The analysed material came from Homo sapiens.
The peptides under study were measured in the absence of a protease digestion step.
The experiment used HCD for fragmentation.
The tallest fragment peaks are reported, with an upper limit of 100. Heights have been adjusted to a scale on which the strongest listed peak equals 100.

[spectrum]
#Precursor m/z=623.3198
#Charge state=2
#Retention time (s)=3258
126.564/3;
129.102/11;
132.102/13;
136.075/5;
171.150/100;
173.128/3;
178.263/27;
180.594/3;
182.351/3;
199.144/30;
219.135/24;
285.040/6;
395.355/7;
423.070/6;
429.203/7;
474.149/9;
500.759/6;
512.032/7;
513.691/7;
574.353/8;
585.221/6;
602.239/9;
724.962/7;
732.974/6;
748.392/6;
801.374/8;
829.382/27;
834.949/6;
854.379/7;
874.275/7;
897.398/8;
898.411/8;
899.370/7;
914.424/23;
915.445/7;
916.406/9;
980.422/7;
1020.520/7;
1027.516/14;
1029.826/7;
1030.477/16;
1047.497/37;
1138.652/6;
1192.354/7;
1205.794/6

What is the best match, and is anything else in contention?
VVDDNEKNLSL (very strong, 99%)

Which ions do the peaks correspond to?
{"y1": 132.102, "a2": 171.150, "b2": 199.144, "y2": 219.135, "b4": 429.203, "internal-DDNE": 474.149, "y5": 574.353, "b8-NH3": 897.398, "b8": 914.424, "y8-NH3": 915.445, "b9": 1027.516, "y9-NH3": 1030.477, "y9": 1047.497}

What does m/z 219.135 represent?
What appears at m/z 219.135 is y2, namely the last 2 residues (SL), charge 1+.

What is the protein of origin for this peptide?
Nuclear receptor-interacting protein 3 (NRIP3, Q9NQ35), residues 186 to 196.

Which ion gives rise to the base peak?
The ion a2 gives the peak at m/z 171.150; it corresponds to the first 2 residues (VV), charge 1+, minus CO.